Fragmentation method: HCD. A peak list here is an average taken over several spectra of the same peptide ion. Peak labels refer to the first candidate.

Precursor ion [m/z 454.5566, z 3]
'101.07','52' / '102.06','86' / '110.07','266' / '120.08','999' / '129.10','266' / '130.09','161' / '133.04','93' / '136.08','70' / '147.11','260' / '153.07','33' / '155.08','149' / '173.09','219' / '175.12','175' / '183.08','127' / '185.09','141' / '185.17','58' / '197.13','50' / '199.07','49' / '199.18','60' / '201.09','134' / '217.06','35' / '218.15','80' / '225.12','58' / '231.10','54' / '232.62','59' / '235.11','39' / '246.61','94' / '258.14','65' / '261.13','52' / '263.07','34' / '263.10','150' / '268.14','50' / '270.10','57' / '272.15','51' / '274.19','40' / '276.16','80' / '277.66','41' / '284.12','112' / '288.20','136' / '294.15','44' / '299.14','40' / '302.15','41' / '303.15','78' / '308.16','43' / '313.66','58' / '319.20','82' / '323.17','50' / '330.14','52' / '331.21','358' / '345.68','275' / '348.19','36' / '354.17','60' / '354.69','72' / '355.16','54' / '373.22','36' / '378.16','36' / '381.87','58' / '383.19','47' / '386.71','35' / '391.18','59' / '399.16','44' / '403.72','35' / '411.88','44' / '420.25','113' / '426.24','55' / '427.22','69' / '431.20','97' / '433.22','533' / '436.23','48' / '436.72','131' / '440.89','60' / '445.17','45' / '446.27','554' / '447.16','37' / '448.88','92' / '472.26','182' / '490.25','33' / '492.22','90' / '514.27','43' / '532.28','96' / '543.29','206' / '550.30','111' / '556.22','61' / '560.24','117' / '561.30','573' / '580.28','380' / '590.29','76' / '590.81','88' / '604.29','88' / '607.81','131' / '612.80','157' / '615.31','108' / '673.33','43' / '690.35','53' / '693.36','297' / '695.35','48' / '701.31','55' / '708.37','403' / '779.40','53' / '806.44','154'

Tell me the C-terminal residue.
The residue is lysine (K).

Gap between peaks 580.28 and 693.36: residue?
They sit 113.08 apart, and that matches leucine or isoleucine (L/I) (residue mass 113.08).

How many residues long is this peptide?
Its length is 12 residues.

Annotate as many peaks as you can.
110.07: imm H
129.10: y1-H2O
130.09: y1-NH3
133.04: imm C(cam)
147.11: y1
199.07: b2-CH4SO
218.15: y2
263.07: b2
294.15: internal-GVH
319.20: y3
348.19: y9+++
355.16: b4-CH4SO
403.72: y7++
420.25: y4
433.22: prec-CH4SO+++
448.88: prec-NH3+++
472.26: y8++
492.22: b5-CH4SO
550.30: y10++
556.22: b5
580.28: y5
607.81: y11++
693.36: y6
806.44: y7

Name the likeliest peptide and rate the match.
M(+15.99)DGVHLIC(+57.02)TTAK (secure, 99%)